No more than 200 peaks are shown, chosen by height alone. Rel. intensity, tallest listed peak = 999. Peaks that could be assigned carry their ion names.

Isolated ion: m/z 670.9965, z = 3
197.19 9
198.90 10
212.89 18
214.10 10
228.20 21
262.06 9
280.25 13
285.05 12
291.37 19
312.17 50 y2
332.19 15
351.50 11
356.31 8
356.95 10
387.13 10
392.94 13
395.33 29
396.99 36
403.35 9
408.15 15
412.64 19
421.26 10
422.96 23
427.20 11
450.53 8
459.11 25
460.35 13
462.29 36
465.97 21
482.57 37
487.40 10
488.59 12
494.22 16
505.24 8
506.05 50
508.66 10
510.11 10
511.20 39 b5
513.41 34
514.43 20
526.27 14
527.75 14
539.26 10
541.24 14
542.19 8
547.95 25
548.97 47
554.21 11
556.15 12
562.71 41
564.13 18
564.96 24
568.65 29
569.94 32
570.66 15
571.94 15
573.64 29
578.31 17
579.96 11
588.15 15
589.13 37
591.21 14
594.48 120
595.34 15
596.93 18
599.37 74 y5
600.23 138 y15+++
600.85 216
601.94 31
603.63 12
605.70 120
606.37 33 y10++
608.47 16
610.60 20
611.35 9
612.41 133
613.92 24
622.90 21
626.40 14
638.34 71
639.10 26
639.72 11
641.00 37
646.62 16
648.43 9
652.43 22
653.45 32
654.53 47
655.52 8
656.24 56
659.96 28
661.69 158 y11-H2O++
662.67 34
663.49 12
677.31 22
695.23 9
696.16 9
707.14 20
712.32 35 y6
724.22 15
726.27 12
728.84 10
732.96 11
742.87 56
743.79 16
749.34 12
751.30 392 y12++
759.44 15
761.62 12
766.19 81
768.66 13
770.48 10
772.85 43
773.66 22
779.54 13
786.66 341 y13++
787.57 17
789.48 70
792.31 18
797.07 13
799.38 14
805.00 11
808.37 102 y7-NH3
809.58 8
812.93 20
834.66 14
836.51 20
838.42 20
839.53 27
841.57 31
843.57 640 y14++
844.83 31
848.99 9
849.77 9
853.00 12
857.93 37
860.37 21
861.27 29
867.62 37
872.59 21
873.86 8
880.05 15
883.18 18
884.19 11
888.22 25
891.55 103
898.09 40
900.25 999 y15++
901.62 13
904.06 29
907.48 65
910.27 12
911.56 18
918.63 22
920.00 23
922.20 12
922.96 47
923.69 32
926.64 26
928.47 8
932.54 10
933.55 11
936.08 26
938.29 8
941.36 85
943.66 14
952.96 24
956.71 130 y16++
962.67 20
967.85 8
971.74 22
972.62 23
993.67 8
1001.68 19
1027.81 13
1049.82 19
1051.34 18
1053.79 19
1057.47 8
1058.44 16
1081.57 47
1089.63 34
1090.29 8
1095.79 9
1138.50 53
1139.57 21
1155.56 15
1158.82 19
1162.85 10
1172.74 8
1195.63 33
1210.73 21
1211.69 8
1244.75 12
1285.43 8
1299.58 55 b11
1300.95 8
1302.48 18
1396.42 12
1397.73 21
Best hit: VLLNAC(+57.02)EC(+57.02)EPILTADHR
Certainty: 99%
Modified residues: carbamidomethylation on C6 and carbamidomethylation on C8 | Precursor error: +0.7 ppm | Cleavages seen: 9 of 16 | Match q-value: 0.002 | Precursor neutral mass: 2009.968 Da | Stretches of unproven order: C6-E7, C8-I11, T13-D15, H16-R17

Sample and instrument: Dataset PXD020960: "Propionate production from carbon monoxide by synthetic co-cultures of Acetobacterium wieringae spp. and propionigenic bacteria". Species listed for the study: Acetobacterium wieringae and Anaerotignum neopropionicum DSM 3847. Sample details: strain: Acetobacterium wieringae strain JM + Anaerotignum neopropionicum DSM 3847; material: cell pellet; treatment: carbon monoxide with 20 mM acetate; medium: basal medium with 1 mM formate, 0.1 g/L yeast extract, 20 mM acetate, CO/N2/CO2 (50:30:20) headspace; time: day 4; extract: SDS lysate, in-gel trypsin digest; fraction: gel slice 2. The proteins underwent trypsin digestion. Fragment spectra were generated by CID and measured on LTQ Orbitrap. MS2 resolution: low (0.5 m/z tolerance).